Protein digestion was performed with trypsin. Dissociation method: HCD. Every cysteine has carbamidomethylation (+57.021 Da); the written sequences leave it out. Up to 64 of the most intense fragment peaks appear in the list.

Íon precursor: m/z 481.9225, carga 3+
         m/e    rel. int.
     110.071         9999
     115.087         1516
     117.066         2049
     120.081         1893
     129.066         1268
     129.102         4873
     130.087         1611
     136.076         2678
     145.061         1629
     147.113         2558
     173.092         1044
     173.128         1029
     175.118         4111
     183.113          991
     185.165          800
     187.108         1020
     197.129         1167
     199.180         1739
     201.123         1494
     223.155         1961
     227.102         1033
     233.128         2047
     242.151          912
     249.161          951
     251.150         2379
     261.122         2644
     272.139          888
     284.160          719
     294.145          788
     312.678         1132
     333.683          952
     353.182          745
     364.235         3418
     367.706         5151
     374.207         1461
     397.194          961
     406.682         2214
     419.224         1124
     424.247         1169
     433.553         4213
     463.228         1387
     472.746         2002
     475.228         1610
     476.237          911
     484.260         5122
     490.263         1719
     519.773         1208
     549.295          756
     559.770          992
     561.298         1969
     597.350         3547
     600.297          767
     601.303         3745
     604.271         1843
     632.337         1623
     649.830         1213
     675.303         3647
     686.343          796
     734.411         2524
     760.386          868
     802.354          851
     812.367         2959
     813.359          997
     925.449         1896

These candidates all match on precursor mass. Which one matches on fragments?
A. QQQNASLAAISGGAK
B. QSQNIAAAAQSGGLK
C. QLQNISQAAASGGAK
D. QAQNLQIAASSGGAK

The peptide is QLQNISQAAASGGAK (C). Ion types: b and y; matched: 2 for A, 1 for B, 8 for C and 2 for D.

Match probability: 0.99
Interpreted peaks: 484.260 = b4 | 129.102 = y1-H2O | 147.113 = y1 | 561.298 = y7 | 490.263 = y6 | 632.337 = y8 | 130.087 = y1-NH3 | 201.123 = y2-NH3 | 649.830 = y14-NH3(2+) | 419.224 = y5 | 242.151 = b2 | 760.386 = y9 | 353.182 = b3-NH3